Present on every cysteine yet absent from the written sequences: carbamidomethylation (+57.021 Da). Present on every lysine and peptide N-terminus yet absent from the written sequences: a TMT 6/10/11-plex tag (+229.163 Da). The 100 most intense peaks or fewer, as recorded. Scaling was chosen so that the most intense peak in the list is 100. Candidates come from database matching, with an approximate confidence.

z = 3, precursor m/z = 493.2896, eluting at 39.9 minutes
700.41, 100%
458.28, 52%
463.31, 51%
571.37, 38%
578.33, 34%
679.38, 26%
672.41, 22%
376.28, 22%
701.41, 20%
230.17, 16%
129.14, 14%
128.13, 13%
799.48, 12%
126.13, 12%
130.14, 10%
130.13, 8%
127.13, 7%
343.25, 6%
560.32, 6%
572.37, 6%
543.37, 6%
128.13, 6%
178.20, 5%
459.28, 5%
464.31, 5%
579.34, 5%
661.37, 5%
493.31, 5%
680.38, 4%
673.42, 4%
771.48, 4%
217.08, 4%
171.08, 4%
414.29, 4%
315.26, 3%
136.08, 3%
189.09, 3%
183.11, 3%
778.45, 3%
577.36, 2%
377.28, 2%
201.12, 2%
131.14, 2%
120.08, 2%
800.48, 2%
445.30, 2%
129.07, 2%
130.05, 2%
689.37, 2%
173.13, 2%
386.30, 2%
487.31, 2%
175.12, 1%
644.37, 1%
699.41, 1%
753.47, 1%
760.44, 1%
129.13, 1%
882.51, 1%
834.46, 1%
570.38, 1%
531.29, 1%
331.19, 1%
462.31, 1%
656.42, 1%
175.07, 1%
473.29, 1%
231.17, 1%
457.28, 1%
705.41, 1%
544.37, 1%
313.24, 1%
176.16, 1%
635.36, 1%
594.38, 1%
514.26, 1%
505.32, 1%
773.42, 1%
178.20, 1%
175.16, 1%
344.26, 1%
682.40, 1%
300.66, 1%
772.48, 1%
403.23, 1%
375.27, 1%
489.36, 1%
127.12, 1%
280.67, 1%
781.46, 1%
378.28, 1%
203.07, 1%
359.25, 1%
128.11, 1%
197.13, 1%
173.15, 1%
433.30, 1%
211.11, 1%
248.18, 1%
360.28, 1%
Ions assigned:
126.13 → tag reporter
127.12 → tag reporter
127.13 → tag reporter
128.13 → tag reporter
128.13 → tag reporter
129.13 → tag reporter
129.14 → tag reporter
130.13 → tag reporter
130.14 → tag reporter
131.14 → tag reporter
173.13 → internal VT-CO
175.07 → internal DS-CO
183.11 → internal VT-H2O
189.09 → internal TD-CO
201.12 → internal VT
203.07 → internal DS
217.08 → internal TD
230.17 → cleaved tag
231.17 → cleaved tag M+1
280.67 → y(3)-H2O 2+
315.26 → a(1)
331.19 → y(4)-H2O 2+
343.25 → b(1)
344.26 → b(1) M+1
359.25 → y(1)-NH3
376.28 → y(1)
377.28 → y(1) M+1
378.28 → y(1) M+2
445.30 → y(2)-H2O
458.28 → b(2)
459.28 → b(2) M+1
463.31 → y(2)
464.31 → y(2) M+1
543.37 → a(3)
544.37 → a(3) M+1
560.32 → y(3)-H2O
571.37 → b(3)
572.37 → b(3) M+1
578.33 → y(3)
579.34 → y(3) M+1
661.37 → y(4)-H2O
672.41 → a(4)
673.42 → a(4) M+1
679.38 → y(4)
680.38 → y(4) M+1
682.40 → b(4)-H2O
700.41 → b(4)
701.41 → b(4) M+1
760.44 → y(5)-H2O
771.48 → a(5)
772.48 → a(5) M+1
778.45 → y(5)
781.46 → b(5)-H2O
799.48 → b(5)
800.48 → b(5) M+1
882.51 → b(6)-H2O
Plausible peptides:
  LDLEVTDSK (confidence 0.99)
PTMs: only the fixed ones | Precursor mass error: +1.9 ppm | Bonds covered: 8 of 8

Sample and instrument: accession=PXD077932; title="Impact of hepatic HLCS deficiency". Taxon: Mus musculus. Sample details: run type: fraction series; material: liver; genotype: Hlcs floxed; time: 24 h fasted; tmt mix: eGFP-injected control and iCre-injected Hlcs liver knockout; fraction: 1. Proteolysis was carried out with trypsin. Spectra from Orbitrap Fusion Lumos, fragmentation method HCD.